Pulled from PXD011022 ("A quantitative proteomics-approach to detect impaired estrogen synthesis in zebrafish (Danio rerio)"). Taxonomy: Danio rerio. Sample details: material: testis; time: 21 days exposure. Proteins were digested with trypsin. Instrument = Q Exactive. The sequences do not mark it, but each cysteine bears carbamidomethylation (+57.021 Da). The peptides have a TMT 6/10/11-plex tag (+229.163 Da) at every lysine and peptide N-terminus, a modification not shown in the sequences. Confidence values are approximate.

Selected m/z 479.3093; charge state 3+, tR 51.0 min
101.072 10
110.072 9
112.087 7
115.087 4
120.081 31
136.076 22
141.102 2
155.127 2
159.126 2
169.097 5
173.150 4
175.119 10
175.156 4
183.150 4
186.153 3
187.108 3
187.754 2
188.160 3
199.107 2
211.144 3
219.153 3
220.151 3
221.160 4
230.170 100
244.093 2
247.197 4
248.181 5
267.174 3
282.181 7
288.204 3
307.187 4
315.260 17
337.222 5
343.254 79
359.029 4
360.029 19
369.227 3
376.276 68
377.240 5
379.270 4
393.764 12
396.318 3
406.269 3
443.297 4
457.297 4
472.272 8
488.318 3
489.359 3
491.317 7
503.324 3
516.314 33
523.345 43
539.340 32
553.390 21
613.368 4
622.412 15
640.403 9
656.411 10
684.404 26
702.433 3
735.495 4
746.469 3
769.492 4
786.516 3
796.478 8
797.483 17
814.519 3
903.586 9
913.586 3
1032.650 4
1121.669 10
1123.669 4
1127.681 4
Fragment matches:
R-NH3 immonium: 112.087
F immonium: 120.081
cleaved tag: 230.170
b2++: 267.174
internal-PAL: 282.181
b3-NH3++: 307.187
y1+: 376.276
b1+: 377.240
b6++: 457.297
b2-NH3+: 516.314
y2+: 523.345
b3-NH3+: 613.368
y3+: 622.412
b4-NH3+: 684.404
y4+: 735.495
a5+: 786.516
b5-NH3+: 797.483
b5+: 814.519
y6+: 903.586
b6+: 913.586
Putative peptide: FRPALVFK
Conf.: 99%
Not ruled out: n/a
Elemental formula: C65[13C]8H116N14[15N]2O13; Matched intensity: 49%; Bonds covered: 6 of 7; Source protein: 4-aminobutyrate aminotransferase, mitochondrial isoform X1 (abat, A0AC58IH31); Species: Danio rerio; Measured neutral mass: 1434.906 Da; Order not shown by the fragments: P3-A4